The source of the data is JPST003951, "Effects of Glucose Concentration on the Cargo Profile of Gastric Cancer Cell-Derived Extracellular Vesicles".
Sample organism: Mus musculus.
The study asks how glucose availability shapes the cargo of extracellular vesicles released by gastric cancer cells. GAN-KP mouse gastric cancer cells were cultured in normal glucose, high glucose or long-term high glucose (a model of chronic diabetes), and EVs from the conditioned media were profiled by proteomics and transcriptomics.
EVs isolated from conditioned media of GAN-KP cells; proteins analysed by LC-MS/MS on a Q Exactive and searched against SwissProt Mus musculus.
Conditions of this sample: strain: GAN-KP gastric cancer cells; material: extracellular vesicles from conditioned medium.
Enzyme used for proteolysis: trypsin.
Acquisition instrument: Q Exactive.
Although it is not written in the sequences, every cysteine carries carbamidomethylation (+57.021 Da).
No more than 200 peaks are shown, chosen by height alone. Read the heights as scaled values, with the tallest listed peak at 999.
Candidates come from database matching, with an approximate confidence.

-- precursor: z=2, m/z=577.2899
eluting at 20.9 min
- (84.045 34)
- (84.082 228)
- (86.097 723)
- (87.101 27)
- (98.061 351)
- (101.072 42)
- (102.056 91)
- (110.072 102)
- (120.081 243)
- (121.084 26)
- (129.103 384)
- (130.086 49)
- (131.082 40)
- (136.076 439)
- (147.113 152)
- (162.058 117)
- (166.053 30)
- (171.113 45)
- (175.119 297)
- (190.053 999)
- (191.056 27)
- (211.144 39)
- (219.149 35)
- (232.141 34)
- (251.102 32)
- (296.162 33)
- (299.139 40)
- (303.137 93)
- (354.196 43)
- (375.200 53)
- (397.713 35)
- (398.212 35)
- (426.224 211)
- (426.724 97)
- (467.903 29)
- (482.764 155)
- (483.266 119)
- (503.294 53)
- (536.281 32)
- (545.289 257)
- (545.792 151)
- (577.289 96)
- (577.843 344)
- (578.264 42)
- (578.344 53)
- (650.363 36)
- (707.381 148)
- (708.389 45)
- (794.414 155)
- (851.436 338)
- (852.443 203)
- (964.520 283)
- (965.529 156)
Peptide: [Acetyl]-M[Oxidation]LGSGFKAER
Assignment confidence: 99%
PTMs: acetylation on the N-terminus and oxidation on M1
Elemental formula: C49H80N14O16S
Calculated mass: 1152.5597 Da
Mass error: +4.8 ppm
Explained intensity: 71%
Bonds covered: 8 of 9
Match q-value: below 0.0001
From protein: IST1 homolog (Ist1, Q9CX00)
Position in protein: 1-10
Protein's organism: Mus musculus
Peak identities:
- 175.12: y1
- 375.20: y3
- 503.29: y4
- 650.36: y5
- 707.38: y6
- 354.20: y6++
- 794.41: y7
- 397.71: y7++
- 851.44: y8
- 426.22: y8++
- 964.52: y9
- 482.76: y9++
- 190.05: b1
- 303.14: b2
- 296.16: b3-CH4SO
- 162.06: a1
- 545.29: p-CH4SO++
- 577.29: p++
- 171.11: int LG
- 84.05: imm E-H2O
- 84.08: imm K-NH3
- 86.10: imm L/I
- 102.06: imm E
- 120.08: imm F
- 87.10: imm L/I 13C
- 121.08: imm F 13C
- 191.06: b1 13C
- 398.21: y7++ 13C
- 426.72: y8++ 13C
- 483.27: y9++ 13C
- 545.79: p-CH4SO++ 13C
- 708.39: y6 13C
- 852.44: y8 13C
- 965.53: y9 13C